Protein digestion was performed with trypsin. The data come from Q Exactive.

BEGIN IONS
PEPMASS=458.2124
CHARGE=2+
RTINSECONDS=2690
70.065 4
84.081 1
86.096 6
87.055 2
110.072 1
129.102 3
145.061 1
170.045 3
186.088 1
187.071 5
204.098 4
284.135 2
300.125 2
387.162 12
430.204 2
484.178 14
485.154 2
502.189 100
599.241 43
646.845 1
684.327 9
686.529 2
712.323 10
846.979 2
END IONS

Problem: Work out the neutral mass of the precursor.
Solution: Neutral mass = 2 × (m/z − 1.00728) = 914.410 Da.

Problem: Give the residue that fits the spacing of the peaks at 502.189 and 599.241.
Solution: It works out to 97.052, which fits proline (P) (residue mass 97.053).

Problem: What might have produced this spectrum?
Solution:
1. RDDDPLNA [fairly confident]

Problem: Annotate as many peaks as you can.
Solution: y(2) = 204.098 | b(3) = 387.162 | b(4) = 502.189 | b(5) = 599.241 | b(5)^2 = 300.125 | b(6) = 712.323 | y(2)-H2O = 186.088 | y(2)-NH3 = 187.071 | b(4)-H2O = 484.178 | a(6) = 684.327 | imm. P = 70.065 | imm. L/I = 86.096 | imm. N = 87.055

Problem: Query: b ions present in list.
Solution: b3, b4, b5 and b6.

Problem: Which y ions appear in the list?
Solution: y2.